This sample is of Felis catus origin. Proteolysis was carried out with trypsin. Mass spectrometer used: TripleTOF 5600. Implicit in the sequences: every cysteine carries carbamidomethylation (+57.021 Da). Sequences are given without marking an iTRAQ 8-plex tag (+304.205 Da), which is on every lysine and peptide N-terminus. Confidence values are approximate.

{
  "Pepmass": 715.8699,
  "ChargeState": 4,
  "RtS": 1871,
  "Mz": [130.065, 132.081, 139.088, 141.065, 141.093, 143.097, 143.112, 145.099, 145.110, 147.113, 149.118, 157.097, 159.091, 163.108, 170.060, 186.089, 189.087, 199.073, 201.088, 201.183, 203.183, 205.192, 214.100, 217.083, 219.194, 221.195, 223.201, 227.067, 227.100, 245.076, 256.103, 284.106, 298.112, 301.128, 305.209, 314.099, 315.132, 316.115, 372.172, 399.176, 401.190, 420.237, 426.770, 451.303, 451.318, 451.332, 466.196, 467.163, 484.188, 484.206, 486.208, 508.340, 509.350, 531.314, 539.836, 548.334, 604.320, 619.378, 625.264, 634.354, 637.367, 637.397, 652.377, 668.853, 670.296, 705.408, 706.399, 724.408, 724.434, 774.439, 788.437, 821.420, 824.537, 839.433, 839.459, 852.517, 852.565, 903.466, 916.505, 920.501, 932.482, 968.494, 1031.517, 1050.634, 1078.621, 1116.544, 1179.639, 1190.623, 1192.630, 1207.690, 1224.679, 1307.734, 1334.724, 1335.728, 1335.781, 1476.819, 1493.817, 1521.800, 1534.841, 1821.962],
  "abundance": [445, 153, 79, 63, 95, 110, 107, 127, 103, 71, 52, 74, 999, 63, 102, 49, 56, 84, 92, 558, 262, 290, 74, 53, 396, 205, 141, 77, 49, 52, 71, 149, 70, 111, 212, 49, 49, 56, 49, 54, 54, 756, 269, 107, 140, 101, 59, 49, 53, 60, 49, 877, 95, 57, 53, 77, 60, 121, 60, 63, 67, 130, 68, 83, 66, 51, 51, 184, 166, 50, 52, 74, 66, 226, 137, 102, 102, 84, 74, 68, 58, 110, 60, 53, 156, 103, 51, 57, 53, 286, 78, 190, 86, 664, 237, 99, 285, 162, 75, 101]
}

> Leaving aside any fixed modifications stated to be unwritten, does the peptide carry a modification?
None to report.

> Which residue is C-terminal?
Lysine (K)

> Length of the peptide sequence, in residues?
A total of 16 residues.

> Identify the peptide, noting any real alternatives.
DKPEEQWWNAEDSEGK
Estimated probability: 0.99

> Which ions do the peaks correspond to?
immonium W: 159.091
tag ion: 305.209
b1: 420.237
b2(2+): 426.770
y1: 451.318
y2: 508.340
b4-NH3(2+): 531.314
y3-H2O: 619.378
y3: 637.367
y4-H2O: 706.399
y4: 724.408
int. KPEE: 788.437
y5-H2O: 821.420
a2: 824.537
y5: 839.433
y6: 968.494
a4: 1050.634
b4: 1078.621
b5-NH3: 1190.623
b5: 1207.690
a6: 1307.734
b6: 1335.728
a7: 1493.817
b7: 1521.800
b9: 1821.962